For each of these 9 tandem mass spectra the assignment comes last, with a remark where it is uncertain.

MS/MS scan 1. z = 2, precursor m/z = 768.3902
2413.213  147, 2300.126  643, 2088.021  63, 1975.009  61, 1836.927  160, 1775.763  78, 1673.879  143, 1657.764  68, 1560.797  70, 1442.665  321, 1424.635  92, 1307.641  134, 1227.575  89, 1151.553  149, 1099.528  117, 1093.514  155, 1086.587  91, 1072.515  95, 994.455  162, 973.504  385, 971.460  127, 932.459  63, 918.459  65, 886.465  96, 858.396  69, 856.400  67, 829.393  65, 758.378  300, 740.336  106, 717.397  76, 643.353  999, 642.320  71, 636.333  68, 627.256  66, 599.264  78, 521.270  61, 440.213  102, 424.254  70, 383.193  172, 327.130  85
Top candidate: SYVLTLTDPDAPSR picked at isotope +1 (moderate)
Labelled peaks:
971.46 → y9
1072.52 → y10
642.32 → y6
858.40 → y8

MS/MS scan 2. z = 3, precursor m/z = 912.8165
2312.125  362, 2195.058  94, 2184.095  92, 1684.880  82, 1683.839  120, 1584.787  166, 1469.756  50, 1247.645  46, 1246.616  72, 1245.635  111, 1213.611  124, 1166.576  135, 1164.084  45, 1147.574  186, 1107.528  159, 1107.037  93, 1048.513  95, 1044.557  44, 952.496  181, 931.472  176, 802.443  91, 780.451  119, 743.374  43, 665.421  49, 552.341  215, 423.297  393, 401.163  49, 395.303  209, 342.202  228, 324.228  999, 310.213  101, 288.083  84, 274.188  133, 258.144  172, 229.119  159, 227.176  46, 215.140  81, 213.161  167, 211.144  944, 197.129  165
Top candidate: unidentified

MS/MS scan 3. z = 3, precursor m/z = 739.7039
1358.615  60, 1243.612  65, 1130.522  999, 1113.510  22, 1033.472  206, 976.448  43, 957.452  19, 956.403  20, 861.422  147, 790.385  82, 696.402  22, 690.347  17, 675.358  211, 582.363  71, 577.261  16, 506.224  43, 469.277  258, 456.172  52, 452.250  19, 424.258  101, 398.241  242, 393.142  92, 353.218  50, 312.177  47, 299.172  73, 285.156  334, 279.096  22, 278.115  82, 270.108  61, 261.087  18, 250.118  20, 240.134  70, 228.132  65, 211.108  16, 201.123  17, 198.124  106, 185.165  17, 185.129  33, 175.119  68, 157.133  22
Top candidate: [Carbamidomethyl]-INLAINYDLPGDADSYLHR (moderate)
Labelled peaks:
1130.52 → y10
285.16 → b2
469.28 → b4
398.24 → b3
675.36 → y5
1033.47 → y9
861.42 → y7
393.14 → int. NYD
790.39 → y6
278.12 → int. NY
299.17 → int. NLA
582.36 → b5
175.12 → y1
228.13 → int. NL
1243.61 → y11
270.11 → int. PGD
456.17 → int. PGDAD
312.18 → y2
506.22 → int. INYD
976.45 → y8
185.13 → int. LA
696.40 → b6
157.13 → int. LA-CO
279.10 → int. YD
250.12 → int. NY-CO
452.25 → b4-NH3

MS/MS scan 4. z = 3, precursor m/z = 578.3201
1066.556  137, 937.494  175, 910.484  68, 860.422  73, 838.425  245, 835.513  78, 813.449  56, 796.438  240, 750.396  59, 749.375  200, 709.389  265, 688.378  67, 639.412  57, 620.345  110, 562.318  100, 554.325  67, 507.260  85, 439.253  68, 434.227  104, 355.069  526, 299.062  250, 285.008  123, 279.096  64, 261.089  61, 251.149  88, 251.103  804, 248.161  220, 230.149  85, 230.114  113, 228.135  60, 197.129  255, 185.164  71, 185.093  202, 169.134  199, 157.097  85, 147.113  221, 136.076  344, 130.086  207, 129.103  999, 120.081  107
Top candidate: [Carbamidomethyl]-ATKPVIEVEFKGETK (moderate)
Labelled peaks:
129.10 → y1-H2O
709.39 → y6
838.43 → y7
147.11 → y1
248.16 → y2
130.09 → y1-NH3
937.49 → y8
1066.56 → y9
230.11 → b2
120.08 → imm(F)
434.23 → y4
562.32 → y5
230.15 → y2-H2O
439.25 → b8-H2O^2+
554.33 → b5
688.38 → y12^2+
228.14 → b4^2+

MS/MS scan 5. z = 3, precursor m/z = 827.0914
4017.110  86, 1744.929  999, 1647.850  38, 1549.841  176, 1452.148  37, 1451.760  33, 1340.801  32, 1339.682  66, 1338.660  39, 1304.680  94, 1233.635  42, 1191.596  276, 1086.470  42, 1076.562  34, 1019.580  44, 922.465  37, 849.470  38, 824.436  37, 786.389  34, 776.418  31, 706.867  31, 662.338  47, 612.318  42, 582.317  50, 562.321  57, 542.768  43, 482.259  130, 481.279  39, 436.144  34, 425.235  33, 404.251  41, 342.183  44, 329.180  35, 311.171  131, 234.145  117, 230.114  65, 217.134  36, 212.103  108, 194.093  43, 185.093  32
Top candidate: QTVLGMPPFVAD[Carbamidomethyl]FLMGGVSAAVSK (very weak)
Labelled peaks:
311.17 → b3-H2O
482.26 → b5-NH3
234.15 → y2
212.10 → b2-H2O
230.11 → b2
562.32 → y6
342.18 → int. PPF
612.32 → b6-H2O
404.25 → y4
1338.66 → y13
481.28 → b5-H2O
824.44 → b8
329.18 → b3
425.24 → b4-NH3

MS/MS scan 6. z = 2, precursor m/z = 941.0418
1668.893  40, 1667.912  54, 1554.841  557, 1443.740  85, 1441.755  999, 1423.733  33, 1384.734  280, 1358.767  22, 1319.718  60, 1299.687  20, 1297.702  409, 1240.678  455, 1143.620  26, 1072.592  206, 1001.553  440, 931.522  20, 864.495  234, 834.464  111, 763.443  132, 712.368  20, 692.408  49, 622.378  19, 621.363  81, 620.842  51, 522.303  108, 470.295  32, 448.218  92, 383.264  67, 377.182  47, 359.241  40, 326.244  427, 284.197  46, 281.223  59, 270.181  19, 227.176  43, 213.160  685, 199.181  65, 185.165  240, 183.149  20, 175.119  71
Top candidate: IVIIGSGPAAHTAAVYLAR picked at isotope +1 (very strong)
Labelled peaks:
1441.76 → y15
213.16 → b2
1554.84 → y16
1240.68 → y12
1001.55 → y9
326.24 → b3
1297.70 → y13
1384.73 → y14
185.17 → a2
864.50 → y8
1072.59 → y10
763.44 → y7
834.46 → y17^2+
522.30 → y4
175.12 → y1
383.26 → int. VIIG
199.18 → int. II-CO
1667.91 → y17
620.84 → y12^2+
692.41 → y6
284.20 → int. IIG
227.18 → int. II
359.24 → y3
1423.73 → y15-H2O
1143.62 → y11
1358.77 → b15
712.37 → y15-H2O^2+

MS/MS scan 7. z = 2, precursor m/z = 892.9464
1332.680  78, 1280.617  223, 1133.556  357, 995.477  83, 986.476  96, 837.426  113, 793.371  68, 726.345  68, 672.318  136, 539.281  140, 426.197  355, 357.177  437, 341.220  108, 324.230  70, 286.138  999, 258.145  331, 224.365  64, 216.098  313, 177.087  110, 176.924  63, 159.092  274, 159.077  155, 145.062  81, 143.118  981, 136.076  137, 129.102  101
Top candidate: [Carbamidomethyl]-IDASIDKWFFISGAAS (weak)
Labelled peaks:
286.14 → b2
143.12 → a1
357.18 → b3
1133.56 → b9
426.20 → b4-H2O
258.15 → a2
216.10 → int. SGA
159.09 → imm(W)
1280.62 → b10
159.08 → y2-H2O
539.28 → b5-H2O
672.32 → b6
177.09 → y2
986.48 → b8

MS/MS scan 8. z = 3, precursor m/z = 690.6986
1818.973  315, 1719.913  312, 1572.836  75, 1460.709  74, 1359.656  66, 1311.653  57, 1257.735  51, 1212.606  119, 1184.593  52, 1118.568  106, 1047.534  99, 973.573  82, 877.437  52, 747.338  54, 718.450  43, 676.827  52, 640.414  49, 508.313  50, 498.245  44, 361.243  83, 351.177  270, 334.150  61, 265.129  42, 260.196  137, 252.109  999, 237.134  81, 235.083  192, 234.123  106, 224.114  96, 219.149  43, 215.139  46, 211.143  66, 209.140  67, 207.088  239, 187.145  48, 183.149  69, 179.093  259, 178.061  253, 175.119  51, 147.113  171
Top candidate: [Carbamidomethyl]-GHVFGEEQRPGTPLFTIK (weak); GH[Carbamidomethyl]VFGEEQRPGTPLFTIK (very weak)
The peaks do not settle the modification site.
Labelled peaks for the leading candidate:
252.11 → b2
1818.97 → y16
1719.91 → y15
351.18 → b3
147.11 → y1
260.20 → y2
224.11 → a2
361.24 → y3
973.57 → y9
237.13 → int. HV
1572.84 → y14
183.15 → int. PL-CO
209.14 → int. HV-CO
211.14 → int. PL
676.83 → b12^2+
1257.74 → y11
508.31 → y4
187.15 → int. TI-CO
215.14 → int. TI
498.25 → b4
718.45 → y6

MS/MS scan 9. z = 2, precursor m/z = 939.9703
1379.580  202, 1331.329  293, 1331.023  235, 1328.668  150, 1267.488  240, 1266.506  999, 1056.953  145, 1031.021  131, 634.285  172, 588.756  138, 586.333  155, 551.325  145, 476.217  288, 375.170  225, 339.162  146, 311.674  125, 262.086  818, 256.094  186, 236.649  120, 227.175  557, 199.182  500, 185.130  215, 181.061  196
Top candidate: NM[Oxidation]ITGTSQADC[Carbamidomethyl]AILIIAA (moderate)
Labelled peaks:
1266.51 → b12
262.09 → b2
227.18 → int. IL
199.18 → int. IL-CO
476.22 → b4
375.17 → b3
185.13 → int. AI
1379.58 → b13
634.29 → b6

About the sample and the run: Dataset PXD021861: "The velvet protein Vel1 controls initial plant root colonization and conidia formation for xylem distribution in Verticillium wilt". Sample organism: Verticillium dahliae JR2. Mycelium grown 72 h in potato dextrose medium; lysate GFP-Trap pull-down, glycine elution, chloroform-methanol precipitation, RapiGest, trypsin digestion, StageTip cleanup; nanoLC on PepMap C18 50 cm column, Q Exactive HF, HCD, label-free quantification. Enzymatic digestion was performed using trypsin. Analysis was carried out on Q Exactive HF. The software merged each recognised isotope cluster into one peak at charge 1.